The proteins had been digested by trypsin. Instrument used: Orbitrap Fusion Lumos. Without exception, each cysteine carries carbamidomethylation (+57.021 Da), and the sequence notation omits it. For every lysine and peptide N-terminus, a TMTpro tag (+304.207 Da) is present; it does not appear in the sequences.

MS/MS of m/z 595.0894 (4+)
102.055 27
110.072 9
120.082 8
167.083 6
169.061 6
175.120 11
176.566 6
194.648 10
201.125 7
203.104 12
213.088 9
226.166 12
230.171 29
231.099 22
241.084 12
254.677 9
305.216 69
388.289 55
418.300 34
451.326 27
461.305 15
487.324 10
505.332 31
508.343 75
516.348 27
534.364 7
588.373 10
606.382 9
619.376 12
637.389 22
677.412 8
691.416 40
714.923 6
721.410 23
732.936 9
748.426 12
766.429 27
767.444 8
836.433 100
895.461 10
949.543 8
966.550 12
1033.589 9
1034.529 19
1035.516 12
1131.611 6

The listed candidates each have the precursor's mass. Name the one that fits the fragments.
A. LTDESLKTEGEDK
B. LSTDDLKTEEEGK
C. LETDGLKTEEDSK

LSTDDLKTEEEGK, choice B. Matched b and y ions stand at 3 for A, 14 for B and 3 for C.

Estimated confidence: 99%
Identified fragments: 836.43 b5, 508.34 y2, 305.22 cleaved tag, 691.42 b7 2+, 418.30 b1, 505.33 b2, 102.06 immonium E, 451.33 y1, 766.43 y4, 721.41 b4, 637.39 y3, 231.10 internal-TE, 619.38 y3-H2O, 226.17 y1 2+, 748.43 y4-H2O, 203.10 internal-TE-CO, 487.32 b2-H2O, 588.37 b3-H2O, 895.46 y5, 213.09 internal-TE-H2O, 254.68 y2 2+, 606.38 b3, 732.94 b8-H2O 2+, 714.92 y7 2+